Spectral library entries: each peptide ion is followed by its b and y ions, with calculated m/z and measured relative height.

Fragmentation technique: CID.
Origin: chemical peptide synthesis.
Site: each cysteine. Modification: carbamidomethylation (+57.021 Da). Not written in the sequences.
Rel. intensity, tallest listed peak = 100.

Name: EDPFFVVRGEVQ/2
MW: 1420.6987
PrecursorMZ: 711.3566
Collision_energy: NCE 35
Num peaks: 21
245.077 3 b2
246.145 13 y2
432.209 12 y4
467.261 2 y8 2+
489.198 5 b4
588.310 49 y5
589.322 100 y10 2+
636.266 76 b5
638.322 16 b11 2+
646.835 7 y11 2+
687.378 68 y6
735.335 23 b6
786.447 54 y7
834.403 23 b7
933.515 29 y8
990.504 30 b8
1047.526 2 b9
1080.584 4 y9
1176.568 28 b10
1177.636 22 y10
1275.637 40 b11

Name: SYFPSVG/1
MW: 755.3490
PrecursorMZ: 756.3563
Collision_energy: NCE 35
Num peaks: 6
359.193 67 y4
398.171 1 b3
495.224 2 b4
506.261 25 y5
582.256 5 b5
681.324 100 b6

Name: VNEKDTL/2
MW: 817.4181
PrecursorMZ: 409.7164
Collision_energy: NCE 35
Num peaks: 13
132.102 12 y1
214.119 38 b2
233.150 6 y2
343.161 20 b3
344.169 20 b6 2+
348.177 5 y3
360.182 9 y6 2+
471.256 2 b4
476.271 20 y4
586.283 6 b5
605.314 100 y5
687.331 35 b6
719.357 45 y6

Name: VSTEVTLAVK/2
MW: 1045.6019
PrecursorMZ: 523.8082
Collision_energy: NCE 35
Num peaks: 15
187.108 20 b2
246.181 10 y2
288.155 40 b3
317.218 15 y3
417.198 15 b4
430.302 60 y4
474.274 5 y9 2+
516.266 15 b5
531.350 40 y5
630.419 55 y6
759.461 70 y7
801.435 10 b8
860.509 100 y8
900.504 20 b9
947.541 20 y9

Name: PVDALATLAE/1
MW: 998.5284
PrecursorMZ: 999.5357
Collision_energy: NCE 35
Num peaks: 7
312.155 5 b3
383.193 7 b4
496.277 15 b5
567.314 49 b6
668.361 32 b7
781.445 78 b8
852.483 100 b9